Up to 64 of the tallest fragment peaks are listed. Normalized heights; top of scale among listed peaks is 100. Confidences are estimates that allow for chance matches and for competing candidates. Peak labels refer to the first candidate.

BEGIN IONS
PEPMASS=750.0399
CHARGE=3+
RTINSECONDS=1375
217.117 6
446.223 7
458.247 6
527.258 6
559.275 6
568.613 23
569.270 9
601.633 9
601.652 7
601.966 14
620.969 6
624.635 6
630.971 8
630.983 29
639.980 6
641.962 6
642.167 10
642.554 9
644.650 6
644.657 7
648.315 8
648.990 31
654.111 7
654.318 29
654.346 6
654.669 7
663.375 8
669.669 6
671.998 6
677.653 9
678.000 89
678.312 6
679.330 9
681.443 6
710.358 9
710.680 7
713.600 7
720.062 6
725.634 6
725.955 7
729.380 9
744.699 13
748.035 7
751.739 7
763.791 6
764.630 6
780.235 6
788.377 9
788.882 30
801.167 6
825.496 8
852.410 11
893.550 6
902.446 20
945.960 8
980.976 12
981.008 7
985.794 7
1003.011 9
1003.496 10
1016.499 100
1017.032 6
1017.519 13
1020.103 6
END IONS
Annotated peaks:
ion	m/z
y2 +PT	217.12
y5 +SAA	446.22
y19+++	654.32
b14++	788.38
b15++ +Q	852.41
b18++ +VSA	980.98
b19++ +A	1016.50
Call: RMGFPEAASSFRTHQVSAAPT [fairly confident, 90%]
Precursor error: +5.5 ppm | Share of listed intensity explained: 22% | Cleavages seen: 6 of 20 | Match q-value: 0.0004 | Neutral mass: 2247.098 Da | Residues the ladder does not order: R1-M2, G3-H14, S17-A18, P20-T21

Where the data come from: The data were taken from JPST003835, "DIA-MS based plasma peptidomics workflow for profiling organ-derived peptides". The sample is from Mus musculus. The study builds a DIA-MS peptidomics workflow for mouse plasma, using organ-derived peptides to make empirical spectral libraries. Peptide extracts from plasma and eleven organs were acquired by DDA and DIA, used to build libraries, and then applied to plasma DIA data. Conditions of this sample: material: liver; extract: endogenous peptide extract. No protease digestion was performed before the peptides were measured. MS used: timsTOF HT.